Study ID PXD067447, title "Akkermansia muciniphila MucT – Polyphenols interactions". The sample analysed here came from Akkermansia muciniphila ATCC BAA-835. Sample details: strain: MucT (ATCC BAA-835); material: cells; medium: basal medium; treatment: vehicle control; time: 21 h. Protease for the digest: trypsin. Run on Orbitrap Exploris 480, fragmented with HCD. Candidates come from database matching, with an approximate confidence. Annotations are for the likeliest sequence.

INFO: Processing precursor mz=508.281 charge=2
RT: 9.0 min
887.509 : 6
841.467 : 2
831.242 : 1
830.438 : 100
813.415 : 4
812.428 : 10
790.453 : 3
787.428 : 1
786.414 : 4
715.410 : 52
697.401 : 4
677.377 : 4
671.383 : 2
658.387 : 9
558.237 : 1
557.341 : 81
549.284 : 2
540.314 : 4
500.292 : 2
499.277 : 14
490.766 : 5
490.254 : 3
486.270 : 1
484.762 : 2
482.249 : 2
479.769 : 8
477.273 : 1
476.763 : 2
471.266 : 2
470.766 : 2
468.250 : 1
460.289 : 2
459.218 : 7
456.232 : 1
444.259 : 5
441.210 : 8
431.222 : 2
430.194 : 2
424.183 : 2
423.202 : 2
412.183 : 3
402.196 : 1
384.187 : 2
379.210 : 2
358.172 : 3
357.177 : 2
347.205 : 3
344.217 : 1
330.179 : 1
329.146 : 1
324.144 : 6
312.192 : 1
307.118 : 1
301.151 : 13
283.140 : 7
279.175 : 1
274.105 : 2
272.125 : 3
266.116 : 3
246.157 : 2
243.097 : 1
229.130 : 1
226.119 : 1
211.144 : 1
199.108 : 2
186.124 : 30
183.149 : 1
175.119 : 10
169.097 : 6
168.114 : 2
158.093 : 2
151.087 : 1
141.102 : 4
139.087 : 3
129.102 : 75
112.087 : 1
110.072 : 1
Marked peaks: 175.119 is y1 +R; 246.157 is y2 +A; 347.205 is y3 +T; 460.289 is y4 +L; 557.341 is y5 +P; 279.175 is y5++; 658.387 is y6 +T; 715.410 is y7 +G; 830.438 is y8 +D; 479.769 is y9++ +K; 186.124 is b2 +GK; 301.151 is b3 +D; 358.172 is b4 +G; 459.218 is b5 +T; 158.093 is y1-NH3; 229.130 is y2-NH3; 330.179 is y3-NH3; 540.314 is y5-NH3; 697.401 is y7-H2O; 812.428 is y8-H2O; 813.415 is y8-NH3; 470.766 is y9-H2O++; 168.114 is b2-H2O; 169.097 is b2-NH3; 283.140 is b3-H2O; 441.210 is b5-H2O; 431.222 is a5; 499.277 is prec-H2O++; 183.149 is internal PL-CO; 199.108 is internal TP; 211.144 is internal PL; 274.105 is internal DGT; 312.192 is internal TPL; 402.196 is internal KDGT; 112.087 is immonium R-NH3; 471.266 is y9-H2O++ M+1
Top candidate: GKDGTPLTAR
Confidence: confident, 99%
PTMs: none
Formula: C42H74N14O15
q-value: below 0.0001
Organism: Akkermansia muciniphila
Precursor neutral mass: 1014.547 Da
Residues whose order the peaks leave open: none